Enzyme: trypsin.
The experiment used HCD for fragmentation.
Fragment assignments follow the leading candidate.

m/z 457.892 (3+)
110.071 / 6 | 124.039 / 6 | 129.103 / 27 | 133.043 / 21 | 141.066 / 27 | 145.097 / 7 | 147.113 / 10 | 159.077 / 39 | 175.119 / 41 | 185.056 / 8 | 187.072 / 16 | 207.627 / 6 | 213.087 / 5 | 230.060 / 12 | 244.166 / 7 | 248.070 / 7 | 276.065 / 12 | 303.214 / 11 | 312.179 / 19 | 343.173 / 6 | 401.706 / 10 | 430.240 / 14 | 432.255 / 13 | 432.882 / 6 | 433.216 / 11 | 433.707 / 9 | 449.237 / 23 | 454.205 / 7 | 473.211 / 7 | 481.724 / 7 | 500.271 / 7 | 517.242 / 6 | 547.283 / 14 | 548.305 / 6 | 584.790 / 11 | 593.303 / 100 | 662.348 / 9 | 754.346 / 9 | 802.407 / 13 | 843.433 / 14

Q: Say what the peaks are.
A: y1 +R at 175.119; y2 +K at 303.214; y3 +E at 432.255; y4 +N[Deamidated] at 547.283; y7 +PAQ at 843.433; y8^2+ +R at 500.271; y10^2+ +GE at 593.303; b2 +GE at 187.072; y3-H2O^2+ at 207.627; y10-NH3^2+ at 584.790; a2 at 159.077; int(GER) at 343.173

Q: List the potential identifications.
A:
  GEGERPAQN[Deamidated]EKR (confidence 0.98)